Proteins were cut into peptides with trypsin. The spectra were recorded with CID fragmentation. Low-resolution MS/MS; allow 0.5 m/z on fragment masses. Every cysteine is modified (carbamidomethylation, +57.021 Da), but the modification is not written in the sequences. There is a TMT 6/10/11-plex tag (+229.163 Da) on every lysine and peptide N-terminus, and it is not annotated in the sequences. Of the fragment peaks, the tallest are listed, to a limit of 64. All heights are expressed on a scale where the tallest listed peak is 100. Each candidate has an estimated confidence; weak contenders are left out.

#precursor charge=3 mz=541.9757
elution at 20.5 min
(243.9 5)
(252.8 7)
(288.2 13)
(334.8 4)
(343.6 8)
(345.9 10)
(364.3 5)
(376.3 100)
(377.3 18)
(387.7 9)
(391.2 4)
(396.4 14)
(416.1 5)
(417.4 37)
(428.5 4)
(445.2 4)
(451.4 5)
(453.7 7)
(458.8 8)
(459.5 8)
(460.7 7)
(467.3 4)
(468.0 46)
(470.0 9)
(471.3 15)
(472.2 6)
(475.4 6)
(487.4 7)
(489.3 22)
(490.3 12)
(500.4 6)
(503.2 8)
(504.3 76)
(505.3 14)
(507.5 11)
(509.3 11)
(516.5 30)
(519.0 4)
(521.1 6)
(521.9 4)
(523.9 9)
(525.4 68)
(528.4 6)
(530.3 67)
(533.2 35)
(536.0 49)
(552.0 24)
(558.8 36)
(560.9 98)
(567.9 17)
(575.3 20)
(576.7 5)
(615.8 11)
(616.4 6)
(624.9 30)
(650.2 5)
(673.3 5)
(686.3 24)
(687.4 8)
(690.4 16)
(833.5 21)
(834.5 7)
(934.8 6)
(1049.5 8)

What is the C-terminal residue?
K, lysine.

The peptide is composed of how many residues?
Its length is 10 residues.

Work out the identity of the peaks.
| m/z | ion |
|---|---|
| 376.3 | y1 +K |
| 504.3 | y2 +Q |
| 252.8 | y2++ |
| 575.3 | y3 +A |
| 288.2 | y3++ |
| 690.4 | y4 +D |
| 345.9 | y4++ |
| 396.4 | y5++ +T |
| 470.0 | y6++ +F |
| 471.3 | b2 +IQ |
| 686.3 | b4 +SQ |
| 833.5 | b5 +F |
| 417.4 | b5++ |
| 468.0 | b6++ +T |
| 1049.5 | b7 +D |
| 525.4 | b7++ |
| 560.9 | b8++ +A |
| 624.9 | b9++ +Q |
| 487.4 | y2-NH3 |
| 673.3 | y4-NH3 |
| 458.8 | b6-H2O++ |
| 516.5 | b7-H2O++ |
| 552.0 | b8-H2O++ |
| 615.8 | b9-H2O++ |
| 530.3 | a3 |
| 387.7 | y5-NH3++ or y5-H2O++ |
| 536.0 | prec-H2O+++ |
| 377.3 | y1 M+1 |
| 472.2 | b2 M+1 |
| 505.3 | y2 M+1 |
| 687.4 | b4 M+1 |
| 834.5 | b5 M+1 |

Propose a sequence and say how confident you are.
IQSQFTDAQK, probability 99%

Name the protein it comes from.
Desmoplakin (DSP, P15924), residues 608 to 617.